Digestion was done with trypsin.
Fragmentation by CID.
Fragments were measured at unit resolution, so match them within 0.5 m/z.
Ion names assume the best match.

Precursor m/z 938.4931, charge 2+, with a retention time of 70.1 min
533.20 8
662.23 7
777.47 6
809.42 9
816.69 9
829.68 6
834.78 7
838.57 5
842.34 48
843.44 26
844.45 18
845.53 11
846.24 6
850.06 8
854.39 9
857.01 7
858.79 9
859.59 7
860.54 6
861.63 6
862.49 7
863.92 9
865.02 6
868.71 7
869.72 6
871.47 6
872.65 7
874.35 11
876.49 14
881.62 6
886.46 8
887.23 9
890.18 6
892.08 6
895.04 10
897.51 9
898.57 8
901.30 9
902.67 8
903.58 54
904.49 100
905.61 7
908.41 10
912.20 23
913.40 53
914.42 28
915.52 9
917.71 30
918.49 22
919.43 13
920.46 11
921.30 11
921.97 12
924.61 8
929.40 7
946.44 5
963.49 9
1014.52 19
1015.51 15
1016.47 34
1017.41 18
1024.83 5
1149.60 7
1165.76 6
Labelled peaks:
533.20: y5
662.23: b5
842.34: y8
843.44: y8 isotope
862.49: b7
913.40: y9
914.42: y9 isotope
946.44: b8-NH3
963.49: b8
1014.52: y10
1015.51: y10 isotope
1016.47: b9-H2O
First choice: [Carbamidomethyl]-SIQEFSLTAPLVAESAR, doubtful; alternatively SIQE[Carbamidomethyl]FSLTAPLVAESAR, doubtful
The fragments leave the site open.